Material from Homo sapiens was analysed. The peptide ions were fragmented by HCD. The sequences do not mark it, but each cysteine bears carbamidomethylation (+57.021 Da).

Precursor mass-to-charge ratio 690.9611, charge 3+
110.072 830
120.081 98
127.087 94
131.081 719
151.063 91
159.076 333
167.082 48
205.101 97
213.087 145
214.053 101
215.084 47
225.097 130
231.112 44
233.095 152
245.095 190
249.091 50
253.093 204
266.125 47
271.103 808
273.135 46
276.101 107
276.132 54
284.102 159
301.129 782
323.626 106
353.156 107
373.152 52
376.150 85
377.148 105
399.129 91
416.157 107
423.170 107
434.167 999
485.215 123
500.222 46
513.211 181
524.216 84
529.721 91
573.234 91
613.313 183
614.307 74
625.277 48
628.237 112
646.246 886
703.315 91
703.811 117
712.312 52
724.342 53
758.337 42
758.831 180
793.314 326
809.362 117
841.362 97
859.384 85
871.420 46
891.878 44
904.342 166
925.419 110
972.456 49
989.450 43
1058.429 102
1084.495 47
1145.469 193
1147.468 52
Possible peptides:
1. SAMTM[+15.9949]QFISHQFPDYHD | 90%
2. SAM[+15.9949]TMQFISHQFPDYHD | 10%
The peaks do not settle the modification site.
Modified residues: oxidation on M5
Formula: C91H127N23O29S2
Theoretical neutral mass: 2069.8611 Da
Precursor mass error: +0.2 ppm
Intensity explained: 82%
Bond coverage: 8 of 16
From protein: GTP-binding protein Rit2 (RIT2, Q99578)
Position in protein: 34-50
Order not shown by the fragments: S1-A2, M3-Q6, F7-I8, H10-Q11, P13-D14, H16-D17
Peaks accounted for (top candidate):
110.072 → imm. H
120.081 → imm. F
131.081 → a2
159.076 → b2
205.101 → int(MT-CO)
213.087 → int(PD)
215.084 → int(MT-H2O)
225.097 → int(SH)
233.095 → int(MT)
249.091 → int(TM[+15.9949])
253.093 → y2-H2O
266.125 → int(HQ)
271.103 → y2
273.135 → int(YH-CO)
276.101 → int(M[+15.9949]Q)
276.132 → int(QF)
301.129 → int(YH)
323.626 → y5++
353.156 → int(SHQ)
373.152 → b4-H2O
376.150 → int(PDY)
377.148 → int(TM[+15.9949]Q)
416.157 → y3-H2O
423.170 → int(M[+15.9949]QF)
434.167 → y3
500.222 → int(SHQF)
513.211 → int(PDYH)
524.216 → int(TM[+15.9949]QF)
529.721 → y8++
573.234 → y9++
628.237 → y5-H2O
646.246 → y5
703.315 → y11++
703.811 → y11++ isotope
758.337 → y12-H2O++
758.831 → y12-NH3++
793.314 → y6
891.878 → b15-H2O++
904.342 → y7-NH3
1058.429 → y8
1145.469 → y9